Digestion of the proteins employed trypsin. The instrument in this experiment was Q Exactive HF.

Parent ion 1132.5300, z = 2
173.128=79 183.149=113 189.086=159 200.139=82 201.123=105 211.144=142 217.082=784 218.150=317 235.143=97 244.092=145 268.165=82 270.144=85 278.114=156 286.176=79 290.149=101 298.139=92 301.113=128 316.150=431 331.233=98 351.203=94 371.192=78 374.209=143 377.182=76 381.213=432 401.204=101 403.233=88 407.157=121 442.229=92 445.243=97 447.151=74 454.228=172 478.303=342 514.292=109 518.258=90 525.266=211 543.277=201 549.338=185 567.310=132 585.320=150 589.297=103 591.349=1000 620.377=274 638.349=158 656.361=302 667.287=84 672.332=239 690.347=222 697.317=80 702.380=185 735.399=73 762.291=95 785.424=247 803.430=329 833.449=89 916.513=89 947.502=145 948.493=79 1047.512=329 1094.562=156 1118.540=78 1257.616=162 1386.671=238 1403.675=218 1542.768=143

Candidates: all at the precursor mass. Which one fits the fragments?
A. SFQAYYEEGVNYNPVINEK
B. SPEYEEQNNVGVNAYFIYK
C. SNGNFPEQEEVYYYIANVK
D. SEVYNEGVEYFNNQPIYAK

Option: D; peptide: SEVYNEGVEYFNNQPIYAK. Count the b and y ions that match: 0 for A, 0 for B, 0 for C and 11 for D.

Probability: 0.99
Annotated peaks:
  189.086 a2
  200.139 y2-H2O
  201.123 y2-NH3
  217.082 b2
  218.150 y2
  298.139 b3-H2O
  301.113 int(NEG)
  316.150 b3
  374.209 int(PIY)
  377.182 int(VYN)
  381.213 y3
  407.157 int(YNE)
  445.243 int(PIYA)
  591.349 y5
  702.380 y6-NH3
  762.291 b7-NH3
  833.449 y7
  947.502 y8
  1094.562 y9
  1257.616 y10
  1386.671 y11
  1542.768 y13